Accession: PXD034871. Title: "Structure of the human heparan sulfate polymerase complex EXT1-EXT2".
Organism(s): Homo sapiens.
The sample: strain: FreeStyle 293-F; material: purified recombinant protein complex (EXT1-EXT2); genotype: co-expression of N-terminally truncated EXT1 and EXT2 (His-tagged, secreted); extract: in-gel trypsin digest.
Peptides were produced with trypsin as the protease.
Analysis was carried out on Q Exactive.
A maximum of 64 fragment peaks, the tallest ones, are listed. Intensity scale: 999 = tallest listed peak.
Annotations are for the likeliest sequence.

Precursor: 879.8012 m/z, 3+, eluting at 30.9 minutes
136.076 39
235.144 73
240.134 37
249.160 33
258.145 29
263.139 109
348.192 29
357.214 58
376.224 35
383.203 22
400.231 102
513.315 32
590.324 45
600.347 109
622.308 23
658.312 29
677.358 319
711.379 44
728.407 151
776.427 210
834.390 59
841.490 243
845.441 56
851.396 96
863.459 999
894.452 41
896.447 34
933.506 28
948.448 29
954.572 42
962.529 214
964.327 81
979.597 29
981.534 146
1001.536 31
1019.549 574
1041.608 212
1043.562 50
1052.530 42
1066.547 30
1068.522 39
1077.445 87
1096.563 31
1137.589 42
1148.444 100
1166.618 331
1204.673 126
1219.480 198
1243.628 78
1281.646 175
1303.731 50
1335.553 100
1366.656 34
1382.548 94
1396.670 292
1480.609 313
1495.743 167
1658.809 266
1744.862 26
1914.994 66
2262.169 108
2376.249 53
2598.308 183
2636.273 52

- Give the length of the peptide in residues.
  Residues: 23.

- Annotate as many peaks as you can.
  - 590.324: y5
- 677.358: y6
- 776.427: y7
- 863.459: y8
- 962.529: y9
- 1019.549: y10
- 1166.618: y11
- 1281.646: y12
- 1396.670: y13
- 1495.743: y14
- 1658.809: y15
- 1914.994: y17
- 2262.169: y20
- 263.139: b2
- 376.224: b3
- 979.597: b8
- 2376.249: b21
- 845.441: y8-18
- 1001.536: y10-18
- 235.144: a2
- 348.192: internal IYA
- 136.076: imm Y

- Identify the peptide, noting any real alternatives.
  VYIYALKKYVDDFGVSVSNTISR
Confidence in the match: 0.99

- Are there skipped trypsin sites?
  Count: 2. Location: after K7 and K8.

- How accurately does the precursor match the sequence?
  That is an error of -1.2 ppm, since the calculated m/z is 879.8023.

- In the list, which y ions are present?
  y5, y6, y7, y8, y9, y10, y11, y12, y13, y14, y15, y17 and y20.

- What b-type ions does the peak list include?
  b2, b3, b8 and b21.